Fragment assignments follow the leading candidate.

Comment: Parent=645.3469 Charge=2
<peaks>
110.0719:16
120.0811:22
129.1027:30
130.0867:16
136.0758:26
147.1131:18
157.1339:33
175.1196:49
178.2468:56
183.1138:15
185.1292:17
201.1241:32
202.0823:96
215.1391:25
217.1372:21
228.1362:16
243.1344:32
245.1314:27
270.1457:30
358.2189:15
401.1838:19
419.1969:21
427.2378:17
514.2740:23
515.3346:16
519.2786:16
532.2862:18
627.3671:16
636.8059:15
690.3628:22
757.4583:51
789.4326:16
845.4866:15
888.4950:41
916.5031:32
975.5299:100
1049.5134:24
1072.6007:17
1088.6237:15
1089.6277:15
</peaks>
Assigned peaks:
ion	m/z
y8	975.5299
b2	202.0823
y6	757.4583
y1	175.1196
y7	888.4950
y4	515.3346
y9 iso1	1089.6277
y9	1088.6237
Candidate sequences:
- SNISMIELNLR - 0.99
Modified residues: none | Molecular formula: C54H96N16O18S | Backbone bonds with an ion: 6 of 10 | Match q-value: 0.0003 | From protein: Transcriptional regulator, XRE family (Moth_0279, Q2RLS6) | Neutral mass: 1288.679 Da

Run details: The sample was taken from Moorella thermoacetica ATCC 39073. enzyme=trypsin. Acquisition details: instrument Orbitrap Fusion Lumos, fragmentation HCD.